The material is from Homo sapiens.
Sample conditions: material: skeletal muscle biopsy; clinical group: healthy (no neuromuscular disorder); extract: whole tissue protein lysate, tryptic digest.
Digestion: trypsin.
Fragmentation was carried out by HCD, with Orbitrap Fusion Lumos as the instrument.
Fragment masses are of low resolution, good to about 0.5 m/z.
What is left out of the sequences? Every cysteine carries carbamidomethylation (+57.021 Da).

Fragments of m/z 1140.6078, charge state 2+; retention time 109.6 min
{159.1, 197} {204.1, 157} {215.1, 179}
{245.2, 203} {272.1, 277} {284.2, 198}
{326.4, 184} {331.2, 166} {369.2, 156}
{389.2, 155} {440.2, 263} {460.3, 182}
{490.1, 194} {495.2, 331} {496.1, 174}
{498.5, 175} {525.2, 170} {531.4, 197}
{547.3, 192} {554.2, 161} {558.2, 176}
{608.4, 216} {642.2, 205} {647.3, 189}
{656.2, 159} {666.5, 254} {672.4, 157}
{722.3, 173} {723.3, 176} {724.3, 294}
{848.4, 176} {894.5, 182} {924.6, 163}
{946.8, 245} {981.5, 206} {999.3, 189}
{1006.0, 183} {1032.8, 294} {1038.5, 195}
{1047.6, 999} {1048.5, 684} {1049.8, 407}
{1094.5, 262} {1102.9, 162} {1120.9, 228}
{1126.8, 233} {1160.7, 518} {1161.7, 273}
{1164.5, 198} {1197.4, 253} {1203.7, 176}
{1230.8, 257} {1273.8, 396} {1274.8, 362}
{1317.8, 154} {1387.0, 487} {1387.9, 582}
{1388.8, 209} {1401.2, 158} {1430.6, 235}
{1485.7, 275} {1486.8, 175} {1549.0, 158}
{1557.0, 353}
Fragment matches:
- 204.1: y2
- 495.2: y5
- 608.4: y6
- 1047.6: y10
- 1160.7: y11
- 1273.8: y12
- 1387.0: y13
- 1485.7: y14
- 1557.0: y15
- 724.3: b7
- 894.5: b9
- 1048.5: y10 iso1
- 1161.7: y11 iso1
- 1274.8: y12 iso1
- 1486.8: y14 iso1
Possible peptides:
1. MSFSN[Deamidated]GVAVLIIPDVQISFGGK (80%)
2. none of these (20%)